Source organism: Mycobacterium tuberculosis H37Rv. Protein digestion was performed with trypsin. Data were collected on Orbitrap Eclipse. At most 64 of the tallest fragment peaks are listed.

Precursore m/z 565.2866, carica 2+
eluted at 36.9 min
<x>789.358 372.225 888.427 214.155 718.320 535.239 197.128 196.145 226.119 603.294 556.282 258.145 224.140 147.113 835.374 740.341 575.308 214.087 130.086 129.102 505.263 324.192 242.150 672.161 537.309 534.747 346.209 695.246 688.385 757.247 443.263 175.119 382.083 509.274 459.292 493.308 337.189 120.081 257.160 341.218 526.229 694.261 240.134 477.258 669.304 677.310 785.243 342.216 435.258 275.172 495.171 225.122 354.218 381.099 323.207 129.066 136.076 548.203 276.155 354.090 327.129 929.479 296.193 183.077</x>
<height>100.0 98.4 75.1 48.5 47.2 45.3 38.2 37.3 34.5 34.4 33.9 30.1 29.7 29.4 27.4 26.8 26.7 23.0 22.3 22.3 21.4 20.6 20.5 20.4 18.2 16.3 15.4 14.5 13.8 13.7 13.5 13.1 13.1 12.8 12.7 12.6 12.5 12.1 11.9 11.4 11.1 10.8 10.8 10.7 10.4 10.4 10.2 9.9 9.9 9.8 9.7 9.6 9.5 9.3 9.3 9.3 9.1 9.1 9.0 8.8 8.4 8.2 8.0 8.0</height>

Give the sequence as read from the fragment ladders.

With m/z 565.2866 and charge 2+, the precursor has a neutral mass of 1128.559 Da.

In the y series, reading runs from the C-terminus and begins at water plus a proton (19.018):
y1 147.113: +128.095 = K
y2 275.172: +128.059 = Q
y3 372.225: +97.053 = P
y4 443.263: +71.038 = A
y5 603.294: +160.031 = C(+57.02)
y6 718.320: +115.026 = D
y7 789.358: +71.038 = A
y8 888.427: +99.069 = V
Interval from the last y ion to the full peptide (MH+): 241.14 = a gap that may be L/I + Q (this step gives no order)

The b series goes from the N-terminus, and its starting value is a proton (1.007):
b2 242.150: +241.143 = a gap that may be L/I + Q (this step gives no order)
b3 341.218: +99.068 = V

That gives [gap 241.143]VADC[Carbamidomethyl]APQK; these steps do not settle the rest.

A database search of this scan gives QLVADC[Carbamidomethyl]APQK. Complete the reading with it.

- QL: calculated 241.143, observed 241.143
Total: 1128.560 Da calculated, 1128.559 Da from the precursor.

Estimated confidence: 0.99
Marked peaks:
| m/z | ion |
|---|---|
| 147.113 | y1 +K |
| 275.172 | y2 +Q |
| 372.225 | y3 +P |
| 443.263 | y4 +A |
| 603.294 | y5 +C[Carbamidomethyl] |
| 718.320 | y6 +D |
| 789.358 | y7 +A |
| 888.427 | y8 +V |
| 242.150 | b2 +QL |
| 341.218 | b3 +V |
| 129.102 | y1-H2O |
| 130.086 | y1-NH3 |
| 257.160 | y2-H2O |
| 258.145 | y2-NH3 |
| 224.140 | b2-H2O |
| 225.122 | b2-NH3 |
| 323.207 | b3-H2O |
| 324.192 | b3-NH3 |
| 509.274 | b5-H2O |
| 669.304 | b6-H2O |
| 740.341 | b7-H2O |
| 214.155 | a2 |
| 556.282 | precursor-H2O(2+) |
| 226.119 | internal-PQ |